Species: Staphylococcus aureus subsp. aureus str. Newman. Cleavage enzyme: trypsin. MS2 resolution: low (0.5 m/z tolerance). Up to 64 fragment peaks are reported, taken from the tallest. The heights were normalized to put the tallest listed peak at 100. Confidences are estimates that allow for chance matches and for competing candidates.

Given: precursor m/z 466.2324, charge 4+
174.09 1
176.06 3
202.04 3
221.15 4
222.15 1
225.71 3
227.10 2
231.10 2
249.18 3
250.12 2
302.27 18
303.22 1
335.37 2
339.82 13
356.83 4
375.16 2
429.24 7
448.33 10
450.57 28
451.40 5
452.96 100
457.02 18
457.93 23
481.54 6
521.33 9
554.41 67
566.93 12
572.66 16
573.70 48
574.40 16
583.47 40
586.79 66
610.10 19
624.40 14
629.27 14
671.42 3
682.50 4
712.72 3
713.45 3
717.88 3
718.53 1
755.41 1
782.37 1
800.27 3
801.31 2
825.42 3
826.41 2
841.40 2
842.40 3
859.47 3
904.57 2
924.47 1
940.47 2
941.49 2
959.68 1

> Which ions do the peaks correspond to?
y3 +FKR 450.57, y3++ 225.71, y5++ +VE 339.82, y7++ +PE 452.96, y7+++ 302.27, y8+++ +V 335.37, y9++ +E 566.93, y11++ +YE 712.72, y12+++ +H 521.33, y13+++ +V 554.41, y14+++ +S 583.47, b2 +NS 202.04, b7 859.47, b7-NH3 842.40, y3 isotope 451.40

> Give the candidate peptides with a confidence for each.
NSVHYEEVPEVEFKR
Certainty: 99%
Alternatives: -

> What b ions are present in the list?
b2 and b7.